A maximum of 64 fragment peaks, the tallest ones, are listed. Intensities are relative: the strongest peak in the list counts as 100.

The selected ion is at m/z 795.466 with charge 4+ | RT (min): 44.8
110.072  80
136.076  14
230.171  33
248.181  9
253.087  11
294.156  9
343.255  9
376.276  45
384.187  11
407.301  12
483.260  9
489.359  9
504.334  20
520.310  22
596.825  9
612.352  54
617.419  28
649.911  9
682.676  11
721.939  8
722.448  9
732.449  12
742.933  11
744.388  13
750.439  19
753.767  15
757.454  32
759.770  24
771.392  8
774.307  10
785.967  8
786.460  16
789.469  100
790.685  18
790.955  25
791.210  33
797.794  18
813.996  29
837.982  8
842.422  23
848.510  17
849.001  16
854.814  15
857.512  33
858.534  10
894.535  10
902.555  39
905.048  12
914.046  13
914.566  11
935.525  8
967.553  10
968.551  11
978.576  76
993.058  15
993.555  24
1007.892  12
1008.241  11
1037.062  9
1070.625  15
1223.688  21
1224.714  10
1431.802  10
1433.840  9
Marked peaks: 376.276 y1; 504.334 y2; 617.419 y3; 732.449 y4; 789.469 y5; 902.555 y6; 520.310 y7^2+; 1223.688 y9; 612.352 y9^2+; 343.255 b1; 407.301 b3^2+; 649.911 b8^2+; 721.939 b10^2+; 757.454 b11^2+; 813.996 b12^2+; 857.512 b13^2+; 914.046 b14^2+; 978.576 b15^2+; 1070.625 b17^2+; 759.770 b18^3+; 854.814 b21^3+; 848.510 b13-H2O^2+; 849.001 b13-NH3^2+; 905.048 b14-H2O^2+; 790.955 parent-H2O^4+; 791.210 parent-NH3^4+; 110.072 imm. H; 230.171 whole tag
Peptide: [+229.1629]-ILK[+229.1629]PGTTESGALSLEPSHIGDLQK[+229.1629] (0.99)
Molecular formula: C133[13C]12H243N32[15N]3O43 | Theoretical neutral mass: 3177.8218 Da | From protein: Nuclear FMR1 interacting protein 2 (Nufip2, D3ZC82) | Residues: 576-599 | Protein's organism: Rattus norvegicus | Observed mass: 3177.835 Da | Order taken from the database: L2-K3, P4-E8, S9-G10, P16-S17

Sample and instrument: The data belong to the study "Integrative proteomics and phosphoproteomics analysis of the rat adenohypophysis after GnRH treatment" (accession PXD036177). Taxonomy: Rattus norvegicus. Conditions of this sample: material: adenohypophysis; multiplexed conditions: negative control and GnRH (gonadorelin) treated. Digestion was done with trypsin. The measurements used Q Exactive HF as the mass spectrometer and HCD for fragmentation.